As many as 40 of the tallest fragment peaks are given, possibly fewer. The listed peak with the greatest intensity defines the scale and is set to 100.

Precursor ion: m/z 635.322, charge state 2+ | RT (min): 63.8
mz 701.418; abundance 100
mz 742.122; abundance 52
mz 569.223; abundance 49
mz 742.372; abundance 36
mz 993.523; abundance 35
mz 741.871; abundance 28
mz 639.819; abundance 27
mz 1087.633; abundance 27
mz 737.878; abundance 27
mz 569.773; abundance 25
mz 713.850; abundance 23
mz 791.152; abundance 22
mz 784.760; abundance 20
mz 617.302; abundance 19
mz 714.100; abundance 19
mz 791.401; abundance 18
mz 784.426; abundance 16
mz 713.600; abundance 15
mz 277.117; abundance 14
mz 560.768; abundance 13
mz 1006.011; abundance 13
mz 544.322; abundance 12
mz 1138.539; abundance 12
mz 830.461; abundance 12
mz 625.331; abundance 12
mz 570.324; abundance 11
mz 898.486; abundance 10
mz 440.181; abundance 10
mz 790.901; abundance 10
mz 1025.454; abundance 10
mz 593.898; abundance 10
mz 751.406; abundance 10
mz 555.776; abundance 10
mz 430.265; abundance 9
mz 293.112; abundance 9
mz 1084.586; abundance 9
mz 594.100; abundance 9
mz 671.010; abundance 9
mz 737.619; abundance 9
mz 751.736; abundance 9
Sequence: FEYEPGKSSIL
Reliability: very high, 99%
Modified residues: none; Bond coverage: 5 of 10; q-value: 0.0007; Measured neutral mass: 1268.629 Da; Residues whose order the peaks leave open: F1-E2, P5-S9
Fragment assignments:
mz,ion
701.418,y7+
830.461,y8+
993.523,y9+
277.117,b2+
440.181,b3+
569.223,b4+
1025.454,b9+
1138.539,b10+
569.773,b10++
560.768,b10-H2O++
570.324,int PGKSSI

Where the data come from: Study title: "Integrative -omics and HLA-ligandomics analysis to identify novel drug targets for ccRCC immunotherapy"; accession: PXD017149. The sample was prepared from Homo sapiens. Sample details: material: tumor tissue; clinical group: clear cell renal cell carcinoma; extract: HLA class I peptides (W6/32 immunoprecipitation). Proteolytic digestion was not part of the sample preparation. Acquired on LTQ Orbitrap with CID.